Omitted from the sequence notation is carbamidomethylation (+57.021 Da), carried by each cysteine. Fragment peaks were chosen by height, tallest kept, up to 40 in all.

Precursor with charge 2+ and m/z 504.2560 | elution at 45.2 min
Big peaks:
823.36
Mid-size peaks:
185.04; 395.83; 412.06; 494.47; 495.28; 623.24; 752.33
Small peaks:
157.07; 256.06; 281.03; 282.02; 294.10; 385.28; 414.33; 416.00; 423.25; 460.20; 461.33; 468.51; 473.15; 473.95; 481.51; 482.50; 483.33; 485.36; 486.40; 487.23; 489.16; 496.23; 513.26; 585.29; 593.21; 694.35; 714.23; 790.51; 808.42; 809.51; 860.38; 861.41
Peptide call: ALAEEAEFK
Estimated probability: 0.99
PTMs: none
Monoisotopic mass: 1006.4971 Da
Matched intensity: 63%
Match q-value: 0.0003
From protein: Surfactin synthase subunit 1 (srfAA, P27206)
Location: 1614-1622
Protein's organism: Bacillus subtilis
Measured neutral mass: 1006.497 Da
Explained peaks: y(7) 823.36, y(4) 494.47, y(6) 752.33, y(5) 623.24, b(2) 185.04, y(7)^2 412.06, a(2) 157.07, b(7) 714.23, y(2) 294.10, b(3) 256.06, b(8) 861.41, b(4) 385.28, y(3) 423.25, b(6) 585.29

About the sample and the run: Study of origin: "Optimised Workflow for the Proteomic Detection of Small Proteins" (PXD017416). The specimen is from Bacillus subtilis subsp. subtilis str. 168. Conditions of this sample: strain: 168 trp+; material: cells; extract: Lys-C digest; method: LTQ Orbitrap Elite, CID. The fragments were produced by CID. Fragment tolerance: 0.5 m/z.